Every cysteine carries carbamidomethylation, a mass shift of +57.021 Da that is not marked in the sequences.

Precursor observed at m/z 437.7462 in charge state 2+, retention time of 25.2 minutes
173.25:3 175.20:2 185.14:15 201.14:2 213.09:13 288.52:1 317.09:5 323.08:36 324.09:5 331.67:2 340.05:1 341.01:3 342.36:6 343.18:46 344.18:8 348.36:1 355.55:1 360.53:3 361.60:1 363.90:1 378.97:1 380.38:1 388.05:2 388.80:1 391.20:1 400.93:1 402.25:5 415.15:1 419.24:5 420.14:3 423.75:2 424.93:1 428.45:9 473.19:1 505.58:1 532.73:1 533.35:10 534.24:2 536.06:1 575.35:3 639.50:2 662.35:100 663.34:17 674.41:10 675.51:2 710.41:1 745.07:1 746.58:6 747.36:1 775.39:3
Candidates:
1) VIEMNIR (firm)
Modifications: none
Molecular formula: C37H67N11O11S
Calculated monoisotopic mass: 873.4742 Da
Bond coverage: 4 of 6
Species: Trypanosoma brucei
Observed mass: 873.478 Da
Interpreted peaks:
173.25 3 none
175.20 2 none
185.14 15 a2
201.14 2 none
213.09 13 b2
288.52 1 none
317.09 5 none
323.08 36 none
324.09 5 none
331.67 2 none
340.05 1 none
341.01 3 none
342.36 6 b3
343.18 46 none
344.18 8 none
348.36 1 none
355.55 1 none
360.53 3 none
361.60 1 none
363.90 1 none
378.97 1 none
380.38 1 none
388.05 2 none
388.80 1 none
391.20 1 none
400.93 1 none
402.25 5 y3
415.15 1 none
419.24 5 none
420.14 3 none
423.75 2 none
424.93 1 none
428.45 9 none
473.19 1 none
505.58 1 none
532.73 1 none
533.35 10 y4
534.24 2 y4 isotope
536.06 1 none
575.35 3 none
639.50 2 none
662.35 100 y5
663.34 17 y5 isotope
674.41 10 none
675.51 2 none
710.41 1 none
745.07 1 none
746.58 6 none
747.36 1 none
775.39 3 y6

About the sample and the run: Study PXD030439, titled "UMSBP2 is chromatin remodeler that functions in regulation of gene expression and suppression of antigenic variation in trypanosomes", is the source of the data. Organism: Trypanosoma brucei. Sample conditions: material: cell lysate; treatment: affinity pull-down with TbUMSBP2 bait; extract: high-salt eluate, SDS-PAGE gel band, tryptic digest. Cleavage enzyme: trypsin. Mass spectrometer LTQ Orbitrap, fragmentation CID. Fragment tolerance: 0.5 m/z.